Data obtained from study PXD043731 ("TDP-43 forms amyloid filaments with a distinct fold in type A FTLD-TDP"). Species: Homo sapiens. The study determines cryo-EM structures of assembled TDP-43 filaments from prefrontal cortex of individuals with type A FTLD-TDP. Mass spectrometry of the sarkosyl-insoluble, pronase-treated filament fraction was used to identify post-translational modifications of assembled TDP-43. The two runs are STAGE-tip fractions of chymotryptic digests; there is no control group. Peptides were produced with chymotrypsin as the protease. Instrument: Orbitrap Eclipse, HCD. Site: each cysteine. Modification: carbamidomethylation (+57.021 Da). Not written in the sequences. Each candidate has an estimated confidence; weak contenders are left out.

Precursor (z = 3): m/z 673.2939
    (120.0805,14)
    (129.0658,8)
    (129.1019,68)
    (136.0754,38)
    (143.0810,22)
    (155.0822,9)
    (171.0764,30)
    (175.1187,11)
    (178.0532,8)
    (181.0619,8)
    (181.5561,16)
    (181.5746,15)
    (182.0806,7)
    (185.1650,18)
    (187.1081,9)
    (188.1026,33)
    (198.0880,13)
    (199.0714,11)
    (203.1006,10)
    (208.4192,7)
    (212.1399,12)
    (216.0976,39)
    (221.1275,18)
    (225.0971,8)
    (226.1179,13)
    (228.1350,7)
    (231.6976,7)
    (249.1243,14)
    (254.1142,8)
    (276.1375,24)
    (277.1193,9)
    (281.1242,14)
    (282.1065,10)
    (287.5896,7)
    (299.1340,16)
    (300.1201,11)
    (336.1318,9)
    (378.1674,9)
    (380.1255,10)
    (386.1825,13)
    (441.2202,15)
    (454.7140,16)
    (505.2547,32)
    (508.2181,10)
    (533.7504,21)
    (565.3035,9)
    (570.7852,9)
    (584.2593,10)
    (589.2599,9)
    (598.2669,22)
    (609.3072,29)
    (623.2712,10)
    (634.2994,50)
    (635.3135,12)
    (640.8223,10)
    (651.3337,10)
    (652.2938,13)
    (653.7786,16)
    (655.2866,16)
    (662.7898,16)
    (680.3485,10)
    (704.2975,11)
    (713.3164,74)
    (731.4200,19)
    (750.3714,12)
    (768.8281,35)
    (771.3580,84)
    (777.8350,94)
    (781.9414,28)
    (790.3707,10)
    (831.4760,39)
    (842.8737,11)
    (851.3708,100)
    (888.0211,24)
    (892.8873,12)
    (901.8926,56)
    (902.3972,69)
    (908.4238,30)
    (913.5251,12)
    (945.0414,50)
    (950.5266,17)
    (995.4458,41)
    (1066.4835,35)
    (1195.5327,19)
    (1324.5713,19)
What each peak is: 175.1187 -> y1 +R, 505.2547 -> y4 +ACV, 634.2994 -> y5 +E, 771.3580 -> y6 +H, 386.1825 -> y6++, 908.4238 -> y7 +H, 454.7140 -> y7++, 995.4458 -> y8 +S, 1066.4835 -> y9 +A, 533.7504 -> y9++, 1195.5327 -> y10 +E, 598.2669 -> y10++, 1324.5713 -> y11 +E, 662.7898 -> y11++, 713.3164 -> y12++ +T, 777.8350 -> y13++ +E, 851.3708 -> y14++ +F, 901.8926 -> y15++ +T, 216.0976 -> b2 +NT, 589.2599 -> y10-H2O++, 653.7786 -> y11-H2O++, 704.2975 -> y12-H2O++, 768.8281 -> y13-H2O++, 892.8873 -> y15-H2O++, 198.0880 -> b2-H2O, 199.0714 -> b2-NH3, 299.1340 -> b3-H2O, 300.1201 -> b3-NH3, 188.1026 -> a2, 221.1275 -> TF-CO internal, 225.0971 -> SH internal, 249.1243 -> TF internal, 277.1193 -> FE internal, 378.1674 -> TFE internal, 120.0805 -> imm. F, 902.3972 -> y15++ isotope
Peptide candidates:
* NTTFETEEASHHEACVR (very strong)
Mass error: +0.2 ppm
Cleavages seen: 13 of 16
Protein: Septin-8 (SEPTIN8, Q92599)
Precursor neutral mass: 2016.860 Da
Order taken from the database: N1-T2, A14-V16